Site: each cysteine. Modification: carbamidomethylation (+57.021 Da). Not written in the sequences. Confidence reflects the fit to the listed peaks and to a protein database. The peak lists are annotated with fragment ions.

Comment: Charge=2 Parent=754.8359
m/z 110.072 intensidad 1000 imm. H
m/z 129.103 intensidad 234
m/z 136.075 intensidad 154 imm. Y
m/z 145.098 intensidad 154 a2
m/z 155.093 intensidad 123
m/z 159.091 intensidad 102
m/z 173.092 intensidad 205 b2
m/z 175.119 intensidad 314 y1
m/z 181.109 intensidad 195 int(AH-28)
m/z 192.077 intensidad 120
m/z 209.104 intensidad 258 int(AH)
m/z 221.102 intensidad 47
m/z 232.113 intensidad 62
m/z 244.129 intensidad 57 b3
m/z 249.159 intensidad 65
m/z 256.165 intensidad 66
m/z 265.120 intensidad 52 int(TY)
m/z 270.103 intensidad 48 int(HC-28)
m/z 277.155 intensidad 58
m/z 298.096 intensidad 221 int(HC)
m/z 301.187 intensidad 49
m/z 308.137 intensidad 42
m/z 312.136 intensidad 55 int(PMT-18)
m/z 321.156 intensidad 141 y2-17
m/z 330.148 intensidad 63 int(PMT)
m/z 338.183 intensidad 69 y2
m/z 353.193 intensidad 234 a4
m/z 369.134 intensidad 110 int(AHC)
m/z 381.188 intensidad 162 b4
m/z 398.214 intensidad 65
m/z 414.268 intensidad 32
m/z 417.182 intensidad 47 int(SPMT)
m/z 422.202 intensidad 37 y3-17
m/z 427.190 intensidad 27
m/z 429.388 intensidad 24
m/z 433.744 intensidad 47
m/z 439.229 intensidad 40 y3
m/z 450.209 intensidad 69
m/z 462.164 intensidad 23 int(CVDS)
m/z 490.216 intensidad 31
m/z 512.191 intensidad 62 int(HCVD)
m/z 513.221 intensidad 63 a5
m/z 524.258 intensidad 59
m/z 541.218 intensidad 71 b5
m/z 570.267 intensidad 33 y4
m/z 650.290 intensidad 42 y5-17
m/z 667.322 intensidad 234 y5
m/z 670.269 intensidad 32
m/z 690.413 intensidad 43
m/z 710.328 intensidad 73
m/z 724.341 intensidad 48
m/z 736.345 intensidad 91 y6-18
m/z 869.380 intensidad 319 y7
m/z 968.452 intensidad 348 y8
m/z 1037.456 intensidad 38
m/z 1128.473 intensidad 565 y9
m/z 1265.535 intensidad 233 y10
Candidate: TAAHCVDSPMTYR, 0.99
Monoisotopic mass: 1507.6548 Da
Bonds covered: 10 of 12
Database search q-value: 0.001
Protein match: Chymotrypsin-like elastase family member 1 (Cela1, Q91X79)
Residues: 68-80
Precursor neutral mass: 1507.657 Da

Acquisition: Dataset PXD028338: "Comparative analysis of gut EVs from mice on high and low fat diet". This sample is of Mus musculus origin. Recorded for this sample: material: small intestine-derived extracellular vesicles; treatment: high-fat diet; extract: ultracentrifugation and sucrose cushion EV pellet. The enzyme used for digestion was trypsin. Acquired on Q Exactive HF.